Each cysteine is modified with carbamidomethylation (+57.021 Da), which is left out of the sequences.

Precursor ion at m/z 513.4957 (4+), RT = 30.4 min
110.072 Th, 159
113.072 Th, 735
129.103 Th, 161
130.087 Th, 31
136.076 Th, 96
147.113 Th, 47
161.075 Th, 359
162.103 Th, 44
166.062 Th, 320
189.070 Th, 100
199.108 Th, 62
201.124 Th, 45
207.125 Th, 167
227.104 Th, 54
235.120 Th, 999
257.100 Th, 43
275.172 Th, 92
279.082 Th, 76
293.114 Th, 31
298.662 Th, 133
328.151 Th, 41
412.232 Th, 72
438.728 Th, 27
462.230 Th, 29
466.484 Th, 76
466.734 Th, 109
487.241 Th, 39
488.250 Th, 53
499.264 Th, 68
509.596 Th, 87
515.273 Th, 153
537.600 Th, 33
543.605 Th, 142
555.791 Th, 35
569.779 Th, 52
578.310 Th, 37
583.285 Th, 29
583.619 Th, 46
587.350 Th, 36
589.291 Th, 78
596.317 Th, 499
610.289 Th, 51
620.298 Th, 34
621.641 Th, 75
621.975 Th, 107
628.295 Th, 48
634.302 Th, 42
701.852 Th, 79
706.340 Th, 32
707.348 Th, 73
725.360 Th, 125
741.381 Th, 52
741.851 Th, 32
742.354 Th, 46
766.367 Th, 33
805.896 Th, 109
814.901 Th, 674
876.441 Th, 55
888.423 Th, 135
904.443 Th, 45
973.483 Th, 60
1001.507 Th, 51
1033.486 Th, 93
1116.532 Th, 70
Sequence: GMPHPETGKDLYEPSHGAK
ID confidence: highly likely
Close rivals: none
Theoretical neutral mass: 2049.9578 Da; Error: -2.0 ppm; Intensity explained: 68%; Cleavages seen: 13 of 18; From protein: Bifunctional 3'-phosphoadenosine 5'-phosphosulfate synthase 1 (PAPSS1, O43252); Position in protein: 526-544
Labelled peaks: 110.072: H immonium, 129.103: y1-H2O, 130.087: y1-NH3, 136.076: Y immonium, 147.113: y1, 161.075: a2, 189.070: b2, 199.108: internal PE-CO, 201.124: y2-NH3, 207.125: internal PH-CO, 227.104: internal PE, 235.120: internal PH, 275.172: y3, 293.114: internal YE, 298.662: y6++, 328.151: internal PET, 412.232: y4, 466.484: y17++++, 466.734: y17++++ iso1, 499.264: y5, 543.605: y15+++, 578.310: y6-H2O, 589.291: y16+++, 596.317: y6, 621.641: y17+++, 621.975: y17+++ iso1, 628.295: internal PETGKD, 701.852: y13++, 707.348: y7-H2O, 725.360: y7, 805.896: y15-H2O++, 814.901: y15++, 888.423: y8, 1001.507: y9, 1116.532: y10

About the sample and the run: The sample analysed here came from Homo sapiens. The spectra were recorded with HCD fragmentation.